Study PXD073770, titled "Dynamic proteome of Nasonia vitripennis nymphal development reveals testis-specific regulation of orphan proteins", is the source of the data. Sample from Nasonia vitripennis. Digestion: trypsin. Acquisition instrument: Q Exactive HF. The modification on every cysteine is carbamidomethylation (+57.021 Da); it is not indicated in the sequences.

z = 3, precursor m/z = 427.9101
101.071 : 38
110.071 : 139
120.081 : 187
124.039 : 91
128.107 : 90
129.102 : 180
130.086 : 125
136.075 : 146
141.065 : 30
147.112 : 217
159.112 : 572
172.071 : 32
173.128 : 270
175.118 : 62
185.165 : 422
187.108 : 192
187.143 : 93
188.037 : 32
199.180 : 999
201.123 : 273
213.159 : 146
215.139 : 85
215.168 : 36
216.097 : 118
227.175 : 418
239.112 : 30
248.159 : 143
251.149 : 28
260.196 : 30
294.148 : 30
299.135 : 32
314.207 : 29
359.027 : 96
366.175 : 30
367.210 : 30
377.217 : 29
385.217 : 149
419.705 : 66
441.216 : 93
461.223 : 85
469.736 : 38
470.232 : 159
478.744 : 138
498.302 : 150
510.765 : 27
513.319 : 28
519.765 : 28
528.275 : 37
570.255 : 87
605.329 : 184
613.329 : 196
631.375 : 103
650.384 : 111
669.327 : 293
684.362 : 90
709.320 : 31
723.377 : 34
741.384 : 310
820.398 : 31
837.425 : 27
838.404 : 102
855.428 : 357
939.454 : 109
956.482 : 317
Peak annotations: immonium H (110.071), y1-H2O (129.102), y1-NH3 (130.086), y1 (147.112), internal NG (172.071), internal VT-CO (173.128), internal LV-CO (185.165), a2 (199.180), internal VT (201.123), internal LV (213.159), internal TN (216.097), b2 (227.175), internal HT (239.112), y2 (248.159), internal LH (251.149), internal LVT (314.207), internal DLH (366.175), y3-H2O (367.210), y3 (385.217), y8-NH3++ (419.705), y9-H2O++ (469.736), y9-NH3++ (470.232), y9++ (478.744), y4 (498.302), y10-NH3++ (519.765), y10++ (528.275), y5 (613.329), y6 (684.362), y7-H2O (723.377), y7 (741.384), y8-H2O (837.425), y8-NH3 (838.404), y8 (855.428), y9-NH3 (939.454), y9 (956.482)
Match: ILVTNGADLHTK
Confidence: 99%
Molecular formula: C56H96N16O18; Theoretical neutral mass: 1280.7089 Da; Cleavages seen: 10 of 11; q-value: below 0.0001; Order not shown by the fragments: none